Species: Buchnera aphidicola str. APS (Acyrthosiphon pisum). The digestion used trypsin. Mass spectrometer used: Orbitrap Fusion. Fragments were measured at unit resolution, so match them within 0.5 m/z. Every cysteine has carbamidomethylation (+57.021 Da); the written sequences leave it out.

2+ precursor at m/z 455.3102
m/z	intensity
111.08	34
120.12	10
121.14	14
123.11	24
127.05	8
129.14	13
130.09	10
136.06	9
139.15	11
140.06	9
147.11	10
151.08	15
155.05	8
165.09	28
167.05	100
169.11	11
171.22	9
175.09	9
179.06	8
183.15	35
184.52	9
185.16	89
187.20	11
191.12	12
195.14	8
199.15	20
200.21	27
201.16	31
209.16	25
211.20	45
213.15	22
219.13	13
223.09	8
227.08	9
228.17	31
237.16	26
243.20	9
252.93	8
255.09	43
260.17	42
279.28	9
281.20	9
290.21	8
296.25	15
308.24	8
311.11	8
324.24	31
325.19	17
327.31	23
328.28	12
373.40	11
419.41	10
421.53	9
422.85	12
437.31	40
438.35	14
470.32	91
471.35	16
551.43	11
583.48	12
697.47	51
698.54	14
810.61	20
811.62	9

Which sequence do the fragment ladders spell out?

Since the precursor at m/z 455.3102 has charge 2+, its neutral mass is 908.606 Da.

We read the y series from the C-terminus, starting from water plus a proton (19.018):
y1 147.11: +128.09 = K/Q
y2 260.17: +113.06 = L/I
y3 373.40: +113.23 = L/I
y4 470.32: +96.92 = P
y5 583.48: +113.16 = L/I
y6 697.47: +113.99 = N
y7 810.61: +113.14 = L/I
From: last y ion; to: whole peptide (MH+); difference: 99.00 = V

b series, N-terminal residue first, counted from a proton (1.007):
b2 213.15: +212.14 = possibly D + P, or L/I + V
b3 327.31: +114.16 = N

The sequence assigned to this spectrum is VLNIPILK, and its computed mass is 908.606 Da. The ladders do not distinguish L from I or K from Q.

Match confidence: 0.99
Matched peaks: 147.11: y1, 260.17: y2, 373.40: y3, 470.32: y4, 583.48: y5, 697.47: y6, 810.61: y7, 213.15: b2, 327.31: b3, 129.14: y1-H2O, 243.20: y2-NH3, 195.14: b2-H2O, 185.16: a2, 471.35: y4 13C, 698.54: y6 13C, 811.62: y7 13C